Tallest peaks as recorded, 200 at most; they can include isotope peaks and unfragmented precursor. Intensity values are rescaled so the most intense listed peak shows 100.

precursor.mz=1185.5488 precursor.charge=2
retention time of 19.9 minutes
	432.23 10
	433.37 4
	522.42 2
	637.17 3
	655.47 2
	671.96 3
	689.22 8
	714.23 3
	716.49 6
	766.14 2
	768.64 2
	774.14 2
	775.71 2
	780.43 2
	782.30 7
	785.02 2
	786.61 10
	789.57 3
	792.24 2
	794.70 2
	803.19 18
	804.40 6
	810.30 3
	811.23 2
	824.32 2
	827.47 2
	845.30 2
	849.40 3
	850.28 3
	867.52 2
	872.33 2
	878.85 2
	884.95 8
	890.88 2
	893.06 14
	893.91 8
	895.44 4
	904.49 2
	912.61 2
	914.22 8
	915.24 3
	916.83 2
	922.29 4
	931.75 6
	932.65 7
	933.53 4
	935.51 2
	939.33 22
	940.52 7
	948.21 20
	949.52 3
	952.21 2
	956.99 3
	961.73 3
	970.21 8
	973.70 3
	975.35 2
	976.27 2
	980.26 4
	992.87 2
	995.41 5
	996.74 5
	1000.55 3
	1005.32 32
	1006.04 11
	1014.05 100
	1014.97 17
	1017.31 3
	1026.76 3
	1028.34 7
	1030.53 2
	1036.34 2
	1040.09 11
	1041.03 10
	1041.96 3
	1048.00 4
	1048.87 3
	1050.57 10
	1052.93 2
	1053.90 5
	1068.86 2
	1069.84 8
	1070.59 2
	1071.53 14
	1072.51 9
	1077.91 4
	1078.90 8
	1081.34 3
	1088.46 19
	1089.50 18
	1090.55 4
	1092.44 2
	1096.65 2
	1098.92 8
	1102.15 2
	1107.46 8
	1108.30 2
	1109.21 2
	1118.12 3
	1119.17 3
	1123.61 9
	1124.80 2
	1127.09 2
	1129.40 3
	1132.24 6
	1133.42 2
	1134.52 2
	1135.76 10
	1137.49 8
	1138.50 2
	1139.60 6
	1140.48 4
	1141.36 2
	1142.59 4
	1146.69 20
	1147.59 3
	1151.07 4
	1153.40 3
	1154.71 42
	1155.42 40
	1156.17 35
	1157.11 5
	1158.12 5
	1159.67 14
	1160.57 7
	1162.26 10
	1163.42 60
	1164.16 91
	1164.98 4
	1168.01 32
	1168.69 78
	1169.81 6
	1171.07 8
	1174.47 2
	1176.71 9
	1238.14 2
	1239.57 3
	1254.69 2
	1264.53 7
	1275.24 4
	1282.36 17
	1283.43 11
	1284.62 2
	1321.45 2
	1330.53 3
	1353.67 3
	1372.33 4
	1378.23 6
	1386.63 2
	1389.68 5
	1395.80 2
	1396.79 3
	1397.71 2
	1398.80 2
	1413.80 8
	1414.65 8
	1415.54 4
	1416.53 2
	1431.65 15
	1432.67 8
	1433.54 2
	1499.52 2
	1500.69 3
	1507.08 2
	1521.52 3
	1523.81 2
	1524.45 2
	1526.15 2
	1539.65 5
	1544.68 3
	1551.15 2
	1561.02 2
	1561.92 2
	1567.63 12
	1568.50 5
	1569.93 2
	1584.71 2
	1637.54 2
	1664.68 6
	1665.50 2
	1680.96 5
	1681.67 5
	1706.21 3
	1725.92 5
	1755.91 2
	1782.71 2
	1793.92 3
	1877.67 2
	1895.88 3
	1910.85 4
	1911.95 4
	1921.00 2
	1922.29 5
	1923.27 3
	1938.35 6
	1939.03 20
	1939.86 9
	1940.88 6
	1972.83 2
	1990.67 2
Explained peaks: 432.23 y3 +C[Carbamidomethyl]PR, 689.22 y5 +QE, 803.19 y6 +N, 1088.46 y8 +RE, 1330.53 y10 +LE, 1431.65 y11 +T, 893.06 y14 2+ +SHE, 1014.05 y16 2+ +NQ, 1078.90 y17 2+ +E, 810.30 b7, 939.33 b8 +E, 1153.40 b10 +TL, 1282.36 b11 +E, 1567.63 b13 +RE, 1681.67 b14 +N, 1939.03 b16 +QE, 914.22 y7-H2O, 1414.65 y11-NH3, 922.29 b8-NH3, 1264.53 b11-H2O, 1664.68 b14-NH3, 782.30 a7, 1176.71 precursor-H2O 2+, 811.23 b7 M+1, 940.52 b8 M+1, 1283.43 b11 M+1, 1415.54 y11-NH3 M+1, 1432.67 y11 M+1, 1568.50 b13 M+1, 1665.50 b14-NH3 M+1, 1939.86 b16 M+1
Rank 1: TLENQSHETLERENQEC[Carbamidomethyl]PR
Reliability: firm
Next best: none in contention
Modified residues: carbamidomethylation on C17
Chemical formula: C94H152N32O38S
Precursor error: +6.9 ppm
Share of listed intensity explained: 25%
Backbone bonds with an ion: 11 of 18
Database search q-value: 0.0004
Measured neutral mass: 2369.083 Da
Order taken from the database: T1-L2, N4-Q5, S6-H7, R12-E13, Q15-E16, C17-R19

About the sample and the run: The biological material was derived from Homo sapiens. The sample: material: cultured cells; health: colorectal cancer; mixed cell lines: SW480 (non-metastatic) and SW620 (metastatic). The digestion used trypsin. Mass spectrometer: LTQ Orbitrap Velos. MS2 resolution: low (0.5 m/z tolerance).